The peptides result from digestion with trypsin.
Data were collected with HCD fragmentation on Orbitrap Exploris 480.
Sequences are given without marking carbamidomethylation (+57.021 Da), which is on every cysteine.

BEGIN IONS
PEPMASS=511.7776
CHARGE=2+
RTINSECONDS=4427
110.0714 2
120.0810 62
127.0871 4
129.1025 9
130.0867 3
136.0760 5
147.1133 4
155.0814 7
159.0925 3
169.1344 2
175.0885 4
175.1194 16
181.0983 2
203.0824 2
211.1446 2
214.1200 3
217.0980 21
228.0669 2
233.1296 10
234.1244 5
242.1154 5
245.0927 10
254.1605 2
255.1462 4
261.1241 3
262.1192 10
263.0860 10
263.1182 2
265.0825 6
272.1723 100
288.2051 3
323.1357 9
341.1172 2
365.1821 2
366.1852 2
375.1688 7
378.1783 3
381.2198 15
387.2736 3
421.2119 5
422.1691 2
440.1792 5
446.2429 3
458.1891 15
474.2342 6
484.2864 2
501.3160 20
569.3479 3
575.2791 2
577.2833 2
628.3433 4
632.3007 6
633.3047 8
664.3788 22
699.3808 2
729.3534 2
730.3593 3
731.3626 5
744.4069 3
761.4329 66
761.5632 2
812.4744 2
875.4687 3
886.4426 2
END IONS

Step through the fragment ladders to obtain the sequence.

The precursor has m/z 511.7776 and charge 2+, which gives a neutral mass of 1021.541 Da.

y series, read from the C-terminus, starting from water plus a proton (19.018):
y1 175.1194: +156.1016 = R
y2 288.2051: +113.0857 = L/I
y3 387.2736: +99.0685 = V
y4 501.3160: +114.0424 = N
y5 664.3788: +163.0628 = Y
y6 761.4329: +97.0541 = P
y7 875.4687: +114.0358 = N
Gap from the last y ion to MH+: 147.08 = F

Matched to FNPYNVIR, 1021.535 Da calc. The masses do not tell L from I, so that choice is not read from the ladders.

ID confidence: 99%
Identified fragments: 120.0810 is Imm-F, 136.0760 is Imm-Y, 175.1194 is y1, 214.1200 is int NV, 233.1296 is int PY-CO, 234.1244 is a2, 245.0927 is b2-NH3, 261.1241 is int PY, 262.1192 is b2, 288.2051 is y2, 375.1688 is int NPY, 381.2198 is y6^2, 387.2736 is y3, 474.2342 is int PYNV, 484.2864 is y4-NH3, 501.3160 is y4, 664.3788 is y5, 744.4069 is y6-NH3, 761.4329 is y6, 875.4687 is y7